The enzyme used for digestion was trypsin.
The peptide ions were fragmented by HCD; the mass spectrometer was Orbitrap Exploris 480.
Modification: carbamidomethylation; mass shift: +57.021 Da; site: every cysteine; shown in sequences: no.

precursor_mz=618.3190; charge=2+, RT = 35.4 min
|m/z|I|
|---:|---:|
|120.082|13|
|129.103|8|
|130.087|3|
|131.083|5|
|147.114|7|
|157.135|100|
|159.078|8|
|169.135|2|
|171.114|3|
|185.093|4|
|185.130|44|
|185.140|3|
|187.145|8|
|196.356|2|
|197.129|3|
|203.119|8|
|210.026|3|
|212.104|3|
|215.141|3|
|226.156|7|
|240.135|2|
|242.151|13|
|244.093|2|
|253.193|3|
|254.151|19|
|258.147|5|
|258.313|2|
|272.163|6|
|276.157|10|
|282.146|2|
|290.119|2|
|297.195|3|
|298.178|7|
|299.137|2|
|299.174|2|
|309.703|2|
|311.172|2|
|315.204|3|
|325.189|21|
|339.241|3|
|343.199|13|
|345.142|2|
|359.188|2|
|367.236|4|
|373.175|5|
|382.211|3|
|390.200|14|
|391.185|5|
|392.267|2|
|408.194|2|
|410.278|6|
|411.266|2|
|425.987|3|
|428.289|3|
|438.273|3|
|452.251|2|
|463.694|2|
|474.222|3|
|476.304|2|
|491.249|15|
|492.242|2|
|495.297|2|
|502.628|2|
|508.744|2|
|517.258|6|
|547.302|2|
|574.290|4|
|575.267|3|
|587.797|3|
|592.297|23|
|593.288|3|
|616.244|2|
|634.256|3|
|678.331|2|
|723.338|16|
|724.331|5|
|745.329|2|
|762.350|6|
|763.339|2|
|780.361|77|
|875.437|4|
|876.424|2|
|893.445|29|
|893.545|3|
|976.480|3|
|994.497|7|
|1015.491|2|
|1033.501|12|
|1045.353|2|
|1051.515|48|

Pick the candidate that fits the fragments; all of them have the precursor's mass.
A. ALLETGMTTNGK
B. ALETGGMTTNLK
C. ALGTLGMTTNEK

Final answer: C, ALGTLGMTTNEK. b and y ion matches: 3 for A, 3 for B and 13 for C.

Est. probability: 99%
Fragment ions: 129.103 -> y1-H2O, 130.087 -> y1-NH3, 131.083 -> int GT-CO, 147.114 -> y1, 157.135 -> a2, 159.078 -> int GT, 171.114 -> int LG, 185.130 -> b2, 187.145 -> int TL-CO, 197.129 -> int TL-H2O, 215.141 -> int TL, 242.151 -> b3, 244.093 -> int NE, 254.151 -> int LGT-H2O, 258.147 -> y2-H2O, 272.163 -> int LGT, 276.157 -> y2, 290.119 -> int GMT, 315.204 -> a4, 325.189 -> b4-H2O, 343.199 -> b4, 345.142 -> int TNE, 373.175 -> y3-NH3, 390.200 -> y3, 438.273 -> b5-H2O, 474.222 -> y4-NH3, 491.249 -> y4, 495.297 -> b6-H2O, 517.258 -> y10-H2O^2, 574.290 -> y5-H2O, 575.267 -> y5-NH3, 592.297 -> y5, 723.338 -> y6, 762.350 -> y7-H2O, 763.339 -> y7-NH3, 780.361 -> y7, 875.437 -> y8-H2O, 876.424 -> y8-NH3, 893.445 -> y8, 976.480 -> y9-H2O, 994.497 -> y9, 1033.501 -> y10-H2O, 1051.515 -> y10